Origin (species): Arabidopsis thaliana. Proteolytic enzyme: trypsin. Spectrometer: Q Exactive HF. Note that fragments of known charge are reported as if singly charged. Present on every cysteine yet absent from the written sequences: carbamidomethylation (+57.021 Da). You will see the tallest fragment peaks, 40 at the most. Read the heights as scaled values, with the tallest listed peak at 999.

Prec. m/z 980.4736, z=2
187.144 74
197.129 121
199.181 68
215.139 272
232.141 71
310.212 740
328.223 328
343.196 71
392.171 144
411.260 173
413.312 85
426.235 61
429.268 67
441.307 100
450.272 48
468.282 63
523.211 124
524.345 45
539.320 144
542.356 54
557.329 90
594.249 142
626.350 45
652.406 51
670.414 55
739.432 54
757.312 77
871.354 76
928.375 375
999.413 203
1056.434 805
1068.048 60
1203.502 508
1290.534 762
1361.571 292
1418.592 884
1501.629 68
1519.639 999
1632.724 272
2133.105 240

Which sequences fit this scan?
#1 ITIITGASFGAGNYAMCGR: almost certain

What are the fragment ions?
232.141 -> y2 | 392.171 -> y3 | 523.211 -> y4 | 594.249 -> y5 | 757.312 -> y6 | 871.354 -> y7 | 928.375 -> y8 | 999.413 -> y9 | 1056.434 -> y10 | 1203.502 -> y11 | 1290.534 -> y12 | 1361.571 -> y13 | 1418.592 -> y14 | 1519.639 -> y15 | 1632.724 -> y16 | 215.139 -> b2 | 328.223 -> b3 | 441.307 -> b4 | 542.356 -> b5 | 670.414 -> b7 | 1501.629 -> y15-H2O | 197.129 -> b2-H2O | 310.212 -> b3-H2O | 524.345 -> b5-H2O | 652.406 -> b7-H2O | 739.432 -> b8-H2O | 187.144 -> a2 | 413.312 -> a4 | 343.196 -> internal ITGA | 429.268 -> internal TIIT

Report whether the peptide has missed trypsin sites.
Missed cleavages: none.

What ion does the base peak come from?
For m/z 1519.639, the assignment is y15: the last 15 residues (TGASFGAGNYAMCGR), charge 1+.

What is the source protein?
Methylcrotonoyl-CoA carboxylase beta chain, mitochondrial (MCCB, Q9LDD8), residues 461 to 479; number of other genes with the same peptide: 2.

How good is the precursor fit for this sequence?
Error in ppm: -0.8 (calculated m/z 980.4744).